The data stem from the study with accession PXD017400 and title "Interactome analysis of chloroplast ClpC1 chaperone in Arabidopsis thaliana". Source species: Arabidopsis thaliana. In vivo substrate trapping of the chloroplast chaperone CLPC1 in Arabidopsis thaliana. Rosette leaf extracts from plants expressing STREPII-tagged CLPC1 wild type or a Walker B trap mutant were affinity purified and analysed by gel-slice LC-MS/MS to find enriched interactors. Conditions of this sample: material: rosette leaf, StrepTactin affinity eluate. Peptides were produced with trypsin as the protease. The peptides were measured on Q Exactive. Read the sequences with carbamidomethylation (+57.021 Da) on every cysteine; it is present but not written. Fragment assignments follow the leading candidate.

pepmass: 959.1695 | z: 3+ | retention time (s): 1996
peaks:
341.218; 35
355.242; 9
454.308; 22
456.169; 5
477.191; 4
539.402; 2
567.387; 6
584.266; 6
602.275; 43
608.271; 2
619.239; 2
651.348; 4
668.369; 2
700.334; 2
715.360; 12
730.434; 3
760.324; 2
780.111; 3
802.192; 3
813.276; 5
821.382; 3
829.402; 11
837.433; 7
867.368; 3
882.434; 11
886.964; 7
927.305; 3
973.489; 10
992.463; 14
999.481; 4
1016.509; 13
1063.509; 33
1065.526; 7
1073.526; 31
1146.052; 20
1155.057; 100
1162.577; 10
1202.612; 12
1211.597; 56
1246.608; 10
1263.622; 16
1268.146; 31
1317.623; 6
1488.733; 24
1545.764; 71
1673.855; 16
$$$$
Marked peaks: b_3 = 341.218; b_4 = 454.308; b_5 = 567.387; y_5-H2O = 584.266; y_5 = 602.275; y_6 = 715.360; y_7 = 829.402; y_15^2 = 837.433; y_16^2 = 886.964; y_8 = 992.463; y_19^2 = 1016.509; y_9 = 1063.509; y_20^2 = 1073.526; y_21-H2O^2 = 1146.052; y_21^2 = 1155.057; y_10 = 1162.577; y_22-H2O^2 = 1202.612; y_22^2 = 1211.597; y_11-NH3 = 1246.608; y_11 = 1263.622; y_23^2 = 1268.146; y_13 = 1488.733; y_14 = 1545.764; y_15 = 1673.855
Best hit: VIQLIYNSGDVKGPQTVAYNLPNDEK
Conf.: high
Precursor mass error: +3.6 ppm
Explained intensity: 86%
Bonds covered: 16 of 25
Precursor neutral mass: 2874.487 Da